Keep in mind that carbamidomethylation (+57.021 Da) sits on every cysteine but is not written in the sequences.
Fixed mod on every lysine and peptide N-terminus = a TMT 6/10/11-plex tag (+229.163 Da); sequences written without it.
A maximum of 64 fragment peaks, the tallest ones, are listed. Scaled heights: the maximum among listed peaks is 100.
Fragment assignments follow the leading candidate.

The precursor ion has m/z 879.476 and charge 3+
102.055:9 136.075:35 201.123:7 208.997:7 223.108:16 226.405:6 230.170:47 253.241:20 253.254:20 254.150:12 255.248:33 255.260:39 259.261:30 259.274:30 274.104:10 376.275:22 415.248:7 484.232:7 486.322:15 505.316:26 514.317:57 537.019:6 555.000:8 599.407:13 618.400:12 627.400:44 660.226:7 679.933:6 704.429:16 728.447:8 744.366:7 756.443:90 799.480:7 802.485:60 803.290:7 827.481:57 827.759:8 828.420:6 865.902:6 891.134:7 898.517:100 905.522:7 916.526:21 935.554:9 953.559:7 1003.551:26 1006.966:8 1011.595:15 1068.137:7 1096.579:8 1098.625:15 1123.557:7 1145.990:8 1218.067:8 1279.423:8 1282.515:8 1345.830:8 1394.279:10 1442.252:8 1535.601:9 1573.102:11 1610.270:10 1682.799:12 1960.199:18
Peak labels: 376.275 = y1, 505.316 = y2, 618.400 = y3, 802.485 = y5, 916.526 = y6, 1003.551 = y7, 415.248 = b3, 514.317 = b4, 627.400 = b5, 756.443 = b6, 827.481 = b7, 898.517 = b8, 1011.595 = b9, 1098.625 = b10, 486.322 = a4, 599.407 = a5, 728.447 = a6, 799.480 = a7, 201.123 = int(IS), 274.104 = int(TGD), 102.055 = imm E, 136.075 = imm Y, 230.170 = tag ion
Top hit: AGGVIEAAISYTGDVSNPSLEK
Certainty: very strong
PTMs: only the fixed ones
Calculated mass: 2635.4111 Da
Source protein: Pyruvate carboxylase (MGAL_10B041924, A0A8B6G4G5)
Location: 262-283
Order not shown by the fragments: A1-G3, Y11-V15, P18-S19

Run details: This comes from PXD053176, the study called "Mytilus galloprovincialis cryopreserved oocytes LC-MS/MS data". This sample is of Mytilus galloprovincialis origin. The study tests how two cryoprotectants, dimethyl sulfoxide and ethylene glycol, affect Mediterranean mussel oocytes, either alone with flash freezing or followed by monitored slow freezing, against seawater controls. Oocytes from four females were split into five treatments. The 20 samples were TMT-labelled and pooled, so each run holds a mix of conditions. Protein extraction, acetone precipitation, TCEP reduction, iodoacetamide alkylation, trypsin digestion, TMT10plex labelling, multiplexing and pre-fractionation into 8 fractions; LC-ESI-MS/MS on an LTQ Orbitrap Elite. Experimental condition: material: oocytes; multiplexed conditions: seawater control, DMSO 1.5 M, ethylene glycol 1.5 M, each cryoprotectant with flash freezing or monitored slow freezing; fraction: 5. The digest was prepared with trypsin. Acquisition was done on LTQ Orbitrap Elite.